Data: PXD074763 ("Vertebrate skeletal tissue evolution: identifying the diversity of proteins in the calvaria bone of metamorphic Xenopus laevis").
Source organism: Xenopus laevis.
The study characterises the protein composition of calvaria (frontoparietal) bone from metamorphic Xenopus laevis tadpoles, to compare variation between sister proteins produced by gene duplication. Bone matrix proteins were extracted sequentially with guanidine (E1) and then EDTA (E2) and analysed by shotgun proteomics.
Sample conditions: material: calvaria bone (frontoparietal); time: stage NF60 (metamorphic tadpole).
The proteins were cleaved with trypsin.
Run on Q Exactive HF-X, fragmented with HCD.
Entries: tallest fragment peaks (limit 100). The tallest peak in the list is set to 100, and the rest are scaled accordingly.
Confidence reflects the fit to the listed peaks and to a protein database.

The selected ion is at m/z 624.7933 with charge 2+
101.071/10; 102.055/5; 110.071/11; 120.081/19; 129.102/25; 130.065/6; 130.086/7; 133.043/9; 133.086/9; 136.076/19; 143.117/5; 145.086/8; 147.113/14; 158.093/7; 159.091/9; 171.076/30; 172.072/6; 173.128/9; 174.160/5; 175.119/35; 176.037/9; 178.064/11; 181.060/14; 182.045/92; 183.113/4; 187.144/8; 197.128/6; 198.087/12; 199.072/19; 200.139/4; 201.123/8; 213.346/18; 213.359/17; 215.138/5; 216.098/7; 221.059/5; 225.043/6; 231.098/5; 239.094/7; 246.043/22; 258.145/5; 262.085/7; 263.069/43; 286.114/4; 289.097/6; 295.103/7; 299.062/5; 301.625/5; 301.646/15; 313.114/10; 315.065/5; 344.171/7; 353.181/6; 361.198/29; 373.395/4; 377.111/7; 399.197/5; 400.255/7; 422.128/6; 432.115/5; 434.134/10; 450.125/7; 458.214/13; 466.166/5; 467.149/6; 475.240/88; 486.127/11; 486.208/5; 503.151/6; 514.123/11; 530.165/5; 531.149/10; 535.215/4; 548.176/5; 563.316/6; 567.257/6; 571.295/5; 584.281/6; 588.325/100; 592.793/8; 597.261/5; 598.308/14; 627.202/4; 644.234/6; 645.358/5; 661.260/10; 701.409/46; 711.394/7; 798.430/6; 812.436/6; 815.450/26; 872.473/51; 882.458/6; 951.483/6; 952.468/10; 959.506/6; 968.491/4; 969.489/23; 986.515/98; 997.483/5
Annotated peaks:
- 588.325: y4+
- 986.515: y8+
- 475.240: y3+
- 872.473: y7+
- 701.409: y5+
- 263.069: b2+
- 175.119: y1+
- 361.198: y2+
- 815.450: y6+
- 969.489: y8-NH3+
- 199.072: b2-CH4SO+
- 458.214: y3-NH3+
- 313.114: b3-CH4SO+
- 531.149: b5-NH3+
- 434.134: b4+
- 661.260: b6+
- 159.091: immonium W
- 592.793: p-CH4SO++
- 344.171: y2-NH3+
- 262.085: internal M[+15.9949]N
- 158.093: y1-NH3+
- 377.111: b3+
- 644.234: b6-NH3+
- 798.430: y6-NH3+
- 172.072: internal NG
- 399.197: internal NGNI
- 548.176: b5+
- 597.261: b6-CH4SO+
- 571.295: y4-NH3+
- 530.165: b5-H2O+
- 286.114: internal NGN
What it could be:
1. DM[+15.9949]NGNIINWR (prob. 99%)
Mods: oxidation on M2; Calculated monoisotopic mass: 1247.5717 Da; Mass error: +0.3 ppm; Bond coverage: 8 of 9; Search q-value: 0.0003; Precursor neutral mass: 1247.572 Da